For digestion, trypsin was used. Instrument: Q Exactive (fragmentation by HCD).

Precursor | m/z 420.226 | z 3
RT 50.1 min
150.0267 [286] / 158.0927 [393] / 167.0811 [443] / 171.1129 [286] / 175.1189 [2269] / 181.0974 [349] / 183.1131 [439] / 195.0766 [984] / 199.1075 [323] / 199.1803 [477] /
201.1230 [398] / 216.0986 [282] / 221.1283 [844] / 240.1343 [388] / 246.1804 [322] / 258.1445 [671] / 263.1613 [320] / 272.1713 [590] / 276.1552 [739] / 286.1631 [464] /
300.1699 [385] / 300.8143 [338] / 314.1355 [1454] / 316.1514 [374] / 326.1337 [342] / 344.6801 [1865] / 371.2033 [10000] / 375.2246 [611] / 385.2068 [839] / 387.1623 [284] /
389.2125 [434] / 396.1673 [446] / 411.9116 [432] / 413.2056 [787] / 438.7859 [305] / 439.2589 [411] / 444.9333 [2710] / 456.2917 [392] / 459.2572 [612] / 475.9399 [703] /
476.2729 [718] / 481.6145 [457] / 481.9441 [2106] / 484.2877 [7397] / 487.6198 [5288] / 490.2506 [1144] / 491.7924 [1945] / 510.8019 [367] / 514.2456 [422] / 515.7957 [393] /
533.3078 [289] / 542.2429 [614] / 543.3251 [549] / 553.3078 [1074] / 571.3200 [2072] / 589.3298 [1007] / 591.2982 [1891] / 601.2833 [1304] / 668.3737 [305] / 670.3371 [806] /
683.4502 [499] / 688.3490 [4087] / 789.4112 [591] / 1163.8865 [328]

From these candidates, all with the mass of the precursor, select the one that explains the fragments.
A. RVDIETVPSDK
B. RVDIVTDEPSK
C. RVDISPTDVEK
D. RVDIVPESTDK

Option C, RVDISPTDVEK. The counts of b and y ions that match are 2 for A, 2 for B, 11 for C and 2 for D.

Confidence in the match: 99%
What each peak is:
mz,ion
171.1129,internal PT-CO
181.0974,internal PT-H2O
183.1131,internal IS-H2O
199.1075,internal PT
201.1230,internal IS
258.1445,y2-H2O
276.1552,y2
286.1631,b5++
314.1355,internal PTD
316.1514,internal DIS
344.6801,y6++
371.2033,b3
375.2246,y3
413.2056,internal DISP
456.2917,a4
484.2877,b4
490.2506,y4
542.2429,internal PTDVE
543.3251,a5
553.3078,b5-H2O
571.3200,b5
591.2982,y5
668.3737,b6
670.3371,y6-H2O
688.3490,y6